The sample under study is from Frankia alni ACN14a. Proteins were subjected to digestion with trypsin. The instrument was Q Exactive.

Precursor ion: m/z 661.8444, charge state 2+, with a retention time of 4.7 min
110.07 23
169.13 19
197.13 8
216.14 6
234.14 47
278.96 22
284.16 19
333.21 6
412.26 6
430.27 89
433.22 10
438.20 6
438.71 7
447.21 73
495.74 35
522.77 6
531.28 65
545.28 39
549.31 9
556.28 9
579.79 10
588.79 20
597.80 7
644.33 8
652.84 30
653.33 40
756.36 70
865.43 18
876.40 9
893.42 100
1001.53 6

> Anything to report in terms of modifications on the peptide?
No.

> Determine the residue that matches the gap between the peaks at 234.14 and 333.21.
Here the gap is 99.07, a match for valine (V) with its residue mass of 99.07.

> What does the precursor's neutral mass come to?
Taking the proton mass 1.00728 off the m/z and then multiplying by 2 gives 1321.674 Da.

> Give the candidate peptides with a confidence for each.
#1 QVRGDAEHPVSK, probability 99%

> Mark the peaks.
ion	m/z
H immonium	110.07
int. PV-CO	169.13
int. PV	197.13
y(2)-H2O	216.14
y(2)	234.14
int. PVS	284.16
y(3)	333.21
y(4)-H2O	412.26
y(4)	430.27
b(8)-H2O^2+	438.20
b(8)^2+	447.21
b(9)^2+	495.74
b(10)^2+	545.28
y(5)-H2O	549.31
b(5)	556.28
b(11)-H2O^2+	579.79
b(11)^2+	588.79
y(11)^2+	597.80
prec-H2O^2+	652.84
prec-NH3^2+	653.33
b(7)	756.36
a(8)	865.43
b(8)-NH3	876.40
b(8)	893.42

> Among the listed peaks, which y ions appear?
y2, y3, y4 and y11.